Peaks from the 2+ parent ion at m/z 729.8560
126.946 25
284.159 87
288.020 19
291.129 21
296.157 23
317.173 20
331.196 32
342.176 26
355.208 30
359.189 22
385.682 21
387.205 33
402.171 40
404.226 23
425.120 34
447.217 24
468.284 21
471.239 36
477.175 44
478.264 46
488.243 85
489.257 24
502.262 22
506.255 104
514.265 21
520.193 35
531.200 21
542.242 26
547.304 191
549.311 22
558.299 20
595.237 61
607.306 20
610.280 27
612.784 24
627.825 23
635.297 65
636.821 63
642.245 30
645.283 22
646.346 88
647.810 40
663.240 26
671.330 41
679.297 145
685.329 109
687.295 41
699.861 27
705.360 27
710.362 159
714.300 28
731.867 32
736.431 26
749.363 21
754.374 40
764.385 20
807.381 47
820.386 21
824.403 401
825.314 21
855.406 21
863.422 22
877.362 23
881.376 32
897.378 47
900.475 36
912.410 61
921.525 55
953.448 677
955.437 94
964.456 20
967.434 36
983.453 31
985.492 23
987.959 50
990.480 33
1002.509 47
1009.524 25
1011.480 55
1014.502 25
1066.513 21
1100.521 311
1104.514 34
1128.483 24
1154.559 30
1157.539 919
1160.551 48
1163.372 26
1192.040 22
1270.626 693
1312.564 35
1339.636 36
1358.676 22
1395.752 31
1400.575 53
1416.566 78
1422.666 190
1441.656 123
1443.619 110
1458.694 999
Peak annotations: y5 = 547.304, y6 +Y = 710.362, y7 +N = 824.403, y8 +E = 953.448, y9 +F = 1100.521, y10 +G = 1157.539, y11 +L = 1270.626, b4 = 359.189, b5 +F = 506.255, b6 +E = 635.297, b8 +NY = 912.410, b10 +SE = 1128.483, y7-NH3 = 807.381, y9-NH3^2 = 542.242, y12-H2O = 1339.636, b3-H2O = 284.159, b5-H2O = 488.243, a4 = 331.196, a5 = 478.264, a6 = 607.306, precursor = 1458.694, int(LGFE) = 447.217
Best hit: TSLGFENYSEALK [high]
PTMs: none | Chemical formula: C65H99N15O23 | Calculated monoisotopic mass: 1457.7038 Da | Precursor error: -4.4 ppm | Share of listed intensity explained: 62% | Backbone bonds with an ion: 8 of 12 | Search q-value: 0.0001 | From protein: Transcription factor CBF/NF-Y/archaeal histone domain-containing protein (PDIGIT_LOCUS2241, A0A9W4XES8) | Residues: 109-121 | Neutral mass: 1457.697 Da | Specificity: one end was not made by the enzyme

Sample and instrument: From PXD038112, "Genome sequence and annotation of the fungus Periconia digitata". The sample was prepared from Periconia digitata. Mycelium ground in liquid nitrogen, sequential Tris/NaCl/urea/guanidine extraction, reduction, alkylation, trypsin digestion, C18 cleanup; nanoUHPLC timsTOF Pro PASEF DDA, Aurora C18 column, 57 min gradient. Protein cleavage by trypsin. These spectra were measured on timsTOF Pro.